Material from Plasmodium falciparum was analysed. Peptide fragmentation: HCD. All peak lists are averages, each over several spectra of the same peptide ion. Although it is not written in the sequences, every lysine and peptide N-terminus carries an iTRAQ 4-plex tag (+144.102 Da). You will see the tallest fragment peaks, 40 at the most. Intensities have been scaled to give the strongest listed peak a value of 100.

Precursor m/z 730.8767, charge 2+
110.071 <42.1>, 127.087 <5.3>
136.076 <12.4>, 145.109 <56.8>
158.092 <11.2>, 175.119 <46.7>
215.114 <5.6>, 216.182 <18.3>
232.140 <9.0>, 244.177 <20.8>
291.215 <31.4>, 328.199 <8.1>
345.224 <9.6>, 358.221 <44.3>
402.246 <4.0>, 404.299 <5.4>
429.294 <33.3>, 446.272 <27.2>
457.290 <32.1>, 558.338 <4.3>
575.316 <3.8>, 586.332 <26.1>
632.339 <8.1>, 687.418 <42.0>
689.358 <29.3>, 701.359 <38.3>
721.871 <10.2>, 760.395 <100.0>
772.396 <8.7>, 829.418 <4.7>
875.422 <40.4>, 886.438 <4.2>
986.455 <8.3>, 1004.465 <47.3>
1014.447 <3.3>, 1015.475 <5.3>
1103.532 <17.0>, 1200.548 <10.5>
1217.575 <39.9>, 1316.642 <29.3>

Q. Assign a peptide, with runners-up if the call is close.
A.
  VNVEDAGGETLGR, probability 99%

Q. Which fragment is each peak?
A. y1 175.119, y2 232.140, y3 345.224, y4 446.272, y5 575.316, y6 632.339, y7 689.358, y8 760.395, y9 875.422, y10 1004.465, y11 1103.532, y12 1217.575, b1 244.177, b2 358.221, b3 457.290, b4 586.332, b5 701.359, b6 772.396, b7 829.418, b8 886.438, b9 1015.475, y1-NH3 158.092, y2-NH3 215.114, y3-NH3 328.199, y10-H2O 986.455, y12-NH3 1200.548, a1 216.182, a3 429.294, a4 558.338, prec-H2O 2+ 721.871, cleaved tag 145.109

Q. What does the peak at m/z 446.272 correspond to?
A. Peak at m/z 446.272, assigned y4: the last 4 residues (TLGR), charge 1+.

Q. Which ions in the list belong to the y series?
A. y1, y2, y3, y4, y5, y6, y7, y8, y9, y10, y11 and y12.